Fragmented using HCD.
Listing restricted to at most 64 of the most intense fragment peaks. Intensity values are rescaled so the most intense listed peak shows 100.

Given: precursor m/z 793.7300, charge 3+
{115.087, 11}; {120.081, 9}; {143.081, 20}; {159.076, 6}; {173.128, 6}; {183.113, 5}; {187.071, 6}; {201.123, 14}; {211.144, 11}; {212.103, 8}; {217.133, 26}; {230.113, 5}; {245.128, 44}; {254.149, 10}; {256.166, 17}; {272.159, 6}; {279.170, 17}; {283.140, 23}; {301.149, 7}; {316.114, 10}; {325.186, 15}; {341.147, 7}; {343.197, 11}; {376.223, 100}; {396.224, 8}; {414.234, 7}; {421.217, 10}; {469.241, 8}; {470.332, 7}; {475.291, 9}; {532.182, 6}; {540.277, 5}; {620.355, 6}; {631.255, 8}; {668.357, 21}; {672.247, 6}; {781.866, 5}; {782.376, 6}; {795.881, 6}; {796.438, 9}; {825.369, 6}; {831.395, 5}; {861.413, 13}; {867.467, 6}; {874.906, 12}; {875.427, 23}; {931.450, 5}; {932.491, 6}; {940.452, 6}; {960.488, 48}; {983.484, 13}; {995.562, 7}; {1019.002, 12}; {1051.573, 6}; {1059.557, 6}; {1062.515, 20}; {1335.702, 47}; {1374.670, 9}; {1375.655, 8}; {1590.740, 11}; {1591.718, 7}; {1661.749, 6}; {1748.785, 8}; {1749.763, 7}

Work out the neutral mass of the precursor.
Computed: 2378.168 Da. Method: (m/z − 1.00728) × 3.

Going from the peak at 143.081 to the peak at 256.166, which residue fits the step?
Gap: 113.085 | Match: leucine or isoleucine (L/I) | Residue mass: 113.084

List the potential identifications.
AALSASEGEEVPQDKAPSHVPFL [high]

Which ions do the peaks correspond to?
115.09: a2 | 120.08: imm. F | 143.08: b2 | 159.08: int SA | 173.13: int LS-CO | 183.11: int LS-H2O | 187.07: int EG | 201.12: int LS | 217.13: int PF-CO | 245.13: int PF | 254.15: int ALS-H2O | 256.17: b3 | 272.16: int ALS | 279.17: y2 | 316.11: int EGE | 325.19: b4-H2O | 341.15: int PQD | 343.20: b4 | 376.22: y3 | 396.22: b5-H2O | 414.23: b5 | 421.22: int PSHV | 469.24: int PQDK | 475.29: y4 | 540.28: int PQDKA | 668.36: y12²⁺ | 796.44: y7 | 867.47: y8 | 931.45: y17-NH3²⁺ | 983.48: y18²⁺ | 995.56: y9 | 1019.00: y19²⁺ | 1062.52: y20²⁺ | 1335.70: y12

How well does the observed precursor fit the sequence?
Compared with the calculated m/z (793.7324), the error amounts to -3.0 ppm.

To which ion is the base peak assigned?
The peak at m/z 376.223 comes from y3, that is, the last 3 residues (PFL), charge 1+.

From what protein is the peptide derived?
Apoptosis-inducing factor 1, mitochondrial (AIFM1, O95831), residues 113 to 135.